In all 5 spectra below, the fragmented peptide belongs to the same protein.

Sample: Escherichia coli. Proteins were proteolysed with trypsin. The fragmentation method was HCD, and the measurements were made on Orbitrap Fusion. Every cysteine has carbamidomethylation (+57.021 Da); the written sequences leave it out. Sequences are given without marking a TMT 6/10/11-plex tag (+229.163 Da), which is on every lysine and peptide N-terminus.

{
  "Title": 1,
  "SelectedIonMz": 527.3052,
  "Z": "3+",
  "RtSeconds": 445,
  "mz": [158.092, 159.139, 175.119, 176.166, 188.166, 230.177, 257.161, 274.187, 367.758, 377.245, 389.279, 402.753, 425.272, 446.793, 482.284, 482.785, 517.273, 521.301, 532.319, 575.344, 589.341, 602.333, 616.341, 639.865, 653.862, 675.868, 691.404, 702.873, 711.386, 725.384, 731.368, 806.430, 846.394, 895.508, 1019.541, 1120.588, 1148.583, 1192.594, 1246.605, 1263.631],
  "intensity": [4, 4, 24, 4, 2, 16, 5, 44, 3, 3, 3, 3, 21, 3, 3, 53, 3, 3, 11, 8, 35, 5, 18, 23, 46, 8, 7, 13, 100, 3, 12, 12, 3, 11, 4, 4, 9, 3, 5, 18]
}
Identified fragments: 158.092 is y1-17, 175.119 is y1, 257.161 is y2-17, 274.187 is y2, 367.758 is b2^2+, 377.245 is b1, 425.272 is b3^2+, 482.785 is b4^2+, 517.273 is y4, 521.301 is precursor-18^3+, 532.319 is b5^2+, 589.341 is b6^2+, 602.333 is y8^2+, 616.341 is y5, 653.862 is b7^2+, 731.368 is y6, 846.394 is y7
Suggested sequence: FKDDVNEVR
Posterior probability: 0.99
Not ruled out: none found

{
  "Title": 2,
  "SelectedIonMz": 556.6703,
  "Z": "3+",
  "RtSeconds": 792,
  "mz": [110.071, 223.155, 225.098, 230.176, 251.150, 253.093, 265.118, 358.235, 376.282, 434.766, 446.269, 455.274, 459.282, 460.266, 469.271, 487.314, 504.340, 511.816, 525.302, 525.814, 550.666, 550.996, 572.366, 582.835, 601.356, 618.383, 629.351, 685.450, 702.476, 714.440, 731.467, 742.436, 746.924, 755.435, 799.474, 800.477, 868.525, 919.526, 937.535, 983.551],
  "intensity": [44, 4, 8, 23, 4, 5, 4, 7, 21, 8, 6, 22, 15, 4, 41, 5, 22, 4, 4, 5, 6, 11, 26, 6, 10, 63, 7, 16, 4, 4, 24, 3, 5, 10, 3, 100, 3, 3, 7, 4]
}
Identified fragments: 110.071 is imm H, 223.155 is int(HL-28), 225.098 is int(DH-28), 251.150 is int(HL), 253.093 is int(DH), 358.235 is b1, 376.282 is y1, 434.766 is y5^2+, 459.282 is b2, 460.266 is b6-18^2+, 469.271 is b6^2+, 487.314 is y2-17, 504.340 is y2, 525.814 is b7^2+, 550.666 is precursor-18^3+, 550.996 is precursor-17^3+, 572.366 is b3, 582.835 is b8^2+, 601.356 is y3-17, 618.383 is y3, 685.450 is b4, 714.440 is y4-17, 731.467 is y4, 800.477 is b5, 868.525 is y5, 919.526 is b6-18, 937.535 is b6, 983.551 is y6
Suggested sequence: QTLIDHLNQK
Posterior probability: 0.99
Not ruled out: none found

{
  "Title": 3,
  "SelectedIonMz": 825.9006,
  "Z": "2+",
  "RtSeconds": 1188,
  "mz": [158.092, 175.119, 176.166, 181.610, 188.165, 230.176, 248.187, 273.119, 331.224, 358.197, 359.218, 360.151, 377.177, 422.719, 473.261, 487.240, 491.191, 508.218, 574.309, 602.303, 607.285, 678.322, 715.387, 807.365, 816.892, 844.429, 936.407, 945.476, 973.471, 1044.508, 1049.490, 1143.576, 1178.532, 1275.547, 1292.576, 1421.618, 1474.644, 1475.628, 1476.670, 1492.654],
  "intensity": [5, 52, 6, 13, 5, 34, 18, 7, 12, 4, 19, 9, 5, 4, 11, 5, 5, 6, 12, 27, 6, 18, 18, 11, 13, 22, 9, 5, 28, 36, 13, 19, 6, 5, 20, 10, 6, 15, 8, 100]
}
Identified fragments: 158.092 is y1-17, 175.119 is y1, 273.119 is y2-17, 360.151 is y3-17, 377.177 is y3, 491.191 is y4-17, 508.218 is y4, 602.303 is b3, 607.285 is y5, 678.322 is y6, 715.387 is b4, 807.365 is y7, 816.892 is precursor-18^2+, 844.429 is b5, 936.407 is y8, 945.476 is a6, 973.471 is b6, 1044.508 is b7, 1049.490 is y9, 1143.576 is b8, 1178.532 is y10, 1275.547 is y11-17, 1292.576 is y11, 1476.670 is b11
Suggested sequence: ENELEEAVMSDR
Posterior probability: 0.99
Not ruled out: none found

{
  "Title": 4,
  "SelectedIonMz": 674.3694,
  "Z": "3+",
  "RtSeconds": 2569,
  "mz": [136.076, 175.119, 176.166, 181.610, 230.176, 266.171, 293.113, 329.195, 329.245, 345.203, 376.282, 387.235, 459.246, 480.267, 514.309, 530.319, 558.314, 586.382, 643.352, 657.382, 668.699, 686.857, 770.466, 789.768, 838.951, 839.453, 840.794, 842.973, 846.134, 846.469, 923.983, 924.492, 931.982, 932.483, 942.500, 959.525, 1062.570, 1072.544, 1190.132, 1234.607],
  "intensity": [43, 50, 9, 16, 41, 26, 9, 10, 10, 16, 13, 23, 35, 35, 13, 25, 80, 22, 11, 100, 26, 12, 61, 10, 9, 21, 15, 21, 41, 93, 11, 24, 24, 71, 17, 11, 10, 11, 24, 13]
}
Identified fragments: 136.076 is imm Y, 175.119 is y1, 266.171 is y4^2+, 293.113 is int(YE), 345.203 is b1, 387.235 is y6^2+, 459.246 is b2, 480.267 is y8^2+, 514.309 is y4-17, 530.319 is a3, 558.314 is b3, 643.352 is y5-17, 657.382 is b4, 668.699 is precursor-17^3+, 770.466 is b5, 838.951 is y14^2+, 923.983 is b14^2+, 942.500 is y8-17, 959.525 is y8, 1062.570 is b7, 1234.607 is y10-17
Suggested sequence: DNVVIYEGELESLRR
Posterior probability: 0.99
Not ruled out: none found

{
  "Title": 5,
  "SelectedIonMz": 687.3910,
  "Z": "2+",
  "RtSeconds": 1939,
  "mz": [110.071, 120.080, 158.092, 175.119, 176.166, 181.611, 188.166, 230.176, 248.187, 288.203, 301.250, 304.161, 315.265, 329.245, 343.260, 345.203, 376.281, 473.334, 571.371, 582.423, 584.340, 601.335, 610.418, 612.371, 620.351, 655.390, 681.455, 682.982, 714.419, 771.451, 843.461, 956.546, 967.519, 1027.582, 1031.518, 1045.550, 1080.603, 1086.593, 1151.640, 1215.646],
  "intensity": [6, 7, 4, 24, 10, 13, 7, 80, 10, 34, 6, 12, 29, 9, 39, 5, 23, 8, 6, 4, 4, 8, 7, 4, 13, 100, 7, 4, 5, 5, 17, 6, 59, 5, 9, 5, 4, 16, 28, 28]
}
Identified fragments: 158.092 is y1-17, 175.119 is y1, 288.203 is y2, 301.250 is a1, 329.245 is b1, 571.371 is b3, 771.451 is b5, 1045.550 is y9, 1086.593 is b8
Suggested sequence: VIEAESLDLR
Posterior probability: 0.90
Not ruled out: none found

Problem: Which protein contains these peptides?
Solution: Translation initiation factor IF-2 (infB, P0A706).

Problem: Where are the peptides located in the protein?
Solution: QTLIDHLNQK (43-52), ENELEEAVMSDR (370-381), VIEAESLDLR (757-766), DNVVIYEGELESLRR (833-847), FKDDVNEVR (848-856).

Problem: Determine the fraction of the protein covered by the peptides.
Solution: Sequence coverage: 56/890 residues, 6%.